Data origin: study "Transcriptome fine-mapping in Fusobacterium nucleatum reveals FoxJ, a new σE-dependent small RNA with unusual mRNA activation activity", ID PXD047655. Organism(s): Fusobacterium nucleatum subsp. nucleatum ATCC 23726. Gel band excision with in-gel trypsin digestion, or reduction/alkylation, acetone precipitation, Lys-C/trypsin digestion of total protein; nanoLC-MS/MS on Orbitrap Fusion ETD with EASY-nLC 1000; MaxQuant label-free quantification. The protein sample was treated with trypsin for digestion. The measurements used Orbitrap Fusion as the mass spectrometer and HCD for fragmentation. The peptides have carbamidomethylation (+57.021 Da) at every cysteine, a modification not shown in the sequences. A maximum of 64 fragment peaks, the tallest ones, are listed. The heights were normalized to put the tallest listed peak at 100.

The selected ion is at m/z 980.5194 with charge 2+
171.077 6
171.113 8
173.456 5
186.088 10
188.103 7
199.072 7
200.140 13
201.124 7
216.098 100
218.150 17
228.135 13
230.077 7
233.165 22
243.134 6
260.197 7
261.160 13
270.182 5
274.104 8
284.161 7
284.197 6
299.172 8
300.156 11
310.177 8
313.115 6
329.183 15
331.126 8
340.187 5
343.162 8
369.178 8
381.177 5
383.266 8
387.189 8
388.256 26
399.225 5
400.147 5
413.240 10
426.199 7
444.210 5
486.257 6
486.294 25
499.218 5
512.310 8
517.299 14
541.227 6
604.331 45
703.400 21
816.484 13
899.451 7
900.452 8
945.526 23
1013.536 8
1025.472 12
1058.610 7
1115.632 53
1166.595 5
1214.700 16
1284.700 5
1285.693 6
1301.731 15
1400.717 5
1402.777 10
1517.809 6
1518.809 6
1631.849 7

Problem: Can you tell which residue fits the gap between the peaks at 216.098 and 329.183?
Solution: The interval measures 113.085 and matches leucine or isoleucine (L/I), residue mass 113.084.

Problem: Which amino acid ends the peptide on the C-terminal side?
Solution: Lysine [K].

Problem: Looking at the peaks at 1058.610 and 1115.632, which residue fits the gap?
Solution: The gap amounts to 57.022; the matching residue is glycine (G) at residue mass 57.021.

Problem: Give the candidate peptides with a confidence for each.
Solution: TNINDTSVGIEIVSEGIAK, probability 0.99

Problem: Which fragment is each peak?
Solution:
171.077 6 ?
171.113 8 int(GI)
173.456 5 ?
186.088 10 ?
188.103 7 a2
199.072 7 b2-NH3
200.140 13 y2-H2O
201.124 7 y2-NH3
216.098 100 b2
218.150 17 y2
228.135 13 int(NI)
230.077 7 int(ND)
233.165 22 ?
243.134 6 int(IE)
260.197 7 ?
261.160 13 ?
270.182 5 int(VGI)
274.104 8 int(SEG)
284.161 7 ?
284.197 6 ?
299.172 8 ?
300.156 11 int(GIE)
310.177 8 ?
313.115 6 int(NDT-H2O)
329.183 15 b3
331.126 8 int(NDT)
340.187 5 ?
343.162 8 int(IND)
369.178 8 ?
381.177 5 ?
383.266 8 ?
387.189 8 int(SEGI)
388.256 26 y4
399.225 5 int(VGIE)
400.147 5 ?
413.240 10 int(GIEI)
426.199 7 b4-NH3
444.210 5 int(INDT)
486.257 6 ?
486.294 25 ?
499.218 5 ?
512.310 8 ?
517.299 14 y5
541.227 6 b5-NH3
604.331 45 y6
703.400 21 y7
816.484 13 y8
899.451 7 ?
900.452 8 ?
945.526 23 y9
1013.536 8 ?
1025.472 12 ?
1058.610 7 y10
1115.632 53 y11
1166.595 5 ?
1214.700 16 y12
1284.700 5 y13-NH3
1285.693 6 y13-NH3 13C
1301.731 15 y13
1400.717 5 ?
1402.777 10 y14
1517.809 6 y15
1518.809 6 y15 13C
1631.849 7 y16

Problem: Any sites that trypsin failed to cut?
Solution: No missed cleavages.